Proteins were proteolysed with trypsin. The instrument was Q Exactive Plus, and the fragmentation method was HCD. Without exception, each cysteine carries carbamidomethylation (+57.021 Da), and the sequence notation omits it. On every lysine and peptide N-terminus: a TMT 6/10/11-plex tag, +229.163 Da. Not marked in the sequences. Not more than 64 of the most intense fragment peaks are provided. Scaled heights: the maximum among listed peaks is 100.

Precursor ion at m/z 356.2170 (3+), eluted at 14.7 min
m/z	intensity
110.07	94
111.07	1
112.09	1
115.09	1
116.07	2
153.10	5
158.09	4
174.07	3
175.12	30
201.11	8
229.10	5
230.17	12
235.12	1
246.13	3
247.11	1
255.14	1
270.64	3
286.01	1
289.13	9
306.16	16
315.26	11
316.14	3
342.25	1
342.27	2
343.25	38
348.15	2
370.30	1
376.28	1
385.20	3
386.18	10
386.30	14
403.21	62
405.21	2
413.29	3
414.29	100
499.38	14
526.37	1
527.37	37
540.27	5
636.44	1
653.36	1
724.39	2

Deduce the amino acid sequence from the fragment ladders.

Taking the precursor at m/z 356.2170 with its charge of 3+, we get a neutral mass of 1065.629 Da.

y ladder, starting at 19.018 for water plus a proton, read from the C-terminus:
y1 175.12: +156.10 = R
y2 306.16: +131.04 = M
y3 403.21: +97.05 = P
y4 540.27: +137.06 = H
y5 653.36: +113.09 = L/I
y6 724.39: +71.03 = A
What is left from the last y ion to MH+: 342.25 = L/I with the terminal +229.16

With a proton (1.007) as the starting point, the b ladder from the N-terminus reads:
b1 343.25: +342.24 = L/I with the terminal +229.16
b2 414.29: +71.04 = A
b3 527.37: +113.08 = L/I

Record: peptide LALHPMR, matched; mass 1065.632 Da, calculated. Note that the steps do not separate L from I.

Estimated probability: 0.99
Ions assigned:
| m/z | ion |
|---|---|
| 175.12 | y1+ |
| 306.16 | y2+ |
| 403.21 | y3+ |
| 540.27 | y4+ |
| 270.64 | y4++ |
| 653.36 | y5+ |
| 724.39 | y6+ |
| 343.25 | b1+ |
| 414.29 | b2+ |
| 527.37 | b3+ |
| 158.09 | y1-NH3+ |
| 289.13 | y2-NH3+ |
| 385.20 | y3-H2O+ |
| 386.18 | y3-NH3+ |
| 315.26 | a1+ |
| 386.30 | a2+ |
| 499.38 | a3+ |
| 201.11 | int(PM-CO) |
| 229.10 | int(PM) |
| 235.12 | int(HP) |
| 110.07 | H immonium |
| 112.09 | R-NH3 immonium |
| 230.17 | intact tag |